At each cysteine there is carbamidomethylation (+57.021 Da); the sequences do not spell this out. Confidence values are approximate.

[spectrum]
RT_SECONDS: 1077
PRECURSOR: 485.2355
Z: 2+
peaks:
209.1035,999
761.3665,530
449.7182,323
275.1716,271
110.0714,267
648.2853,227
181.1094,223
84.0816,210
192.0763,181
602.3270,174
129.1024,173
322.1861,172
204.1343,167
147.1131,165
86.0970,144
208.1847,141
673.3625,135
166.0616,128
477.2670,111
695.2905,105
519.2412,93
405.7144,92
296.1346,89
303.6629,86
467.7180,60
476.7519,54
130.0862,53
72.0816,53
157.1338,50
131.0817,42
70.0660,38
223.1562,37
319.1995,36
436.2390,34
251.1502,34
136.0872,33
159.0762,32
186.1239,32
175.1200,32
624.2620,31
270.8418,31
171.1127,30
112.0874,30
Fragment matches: 147.1131 is y1, 204.1343 is y2, 275.1716 is y3, 519.2412 is y5, 648.2853 is y6, 761.3665 is y7, 449.7182 is y8++, 209.1035 is b2, 322.1861 is b3, 129.1024 is y1-H2O, 130.0862 is y1-NH3, 186.1239 is y2-H2O, 181.1094 is a2, 223.1562 is internal HL-CO, 251.1502 is internal HL, 84.0816 is imm. K-NH3, 86.0970 is imm. L/I, 110.0714 is imm. H
Peptide call: AHLEEDAGK
Reliability: confident
Modifications: none; Formula: C40H64N12O16; Error: +0.1 ppm; Explained intensity: 69%; Bonds covered: 7 of 8; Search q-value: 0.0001; Measured neutral mass: 968.456 Da; Residues whose order the peaks leave open: E5-D6

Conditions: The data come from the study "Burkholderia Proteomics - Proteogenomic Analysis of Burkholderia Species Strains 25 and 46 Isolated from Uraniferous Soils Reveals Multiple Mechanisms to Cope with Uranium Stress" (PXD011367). organism=Burkholderia sp. H5.7(2011). The sample: strain: SRS-46; genome: SAMN08567954; material: cells; treatment: uranyl nitrate; dose: 1000 µM uranium; time: 1 day; medium: 4 M medium with 0.04% yeast extract. Protein digestion was performed with trypsin. For these measurements the instrument was Q Exactive.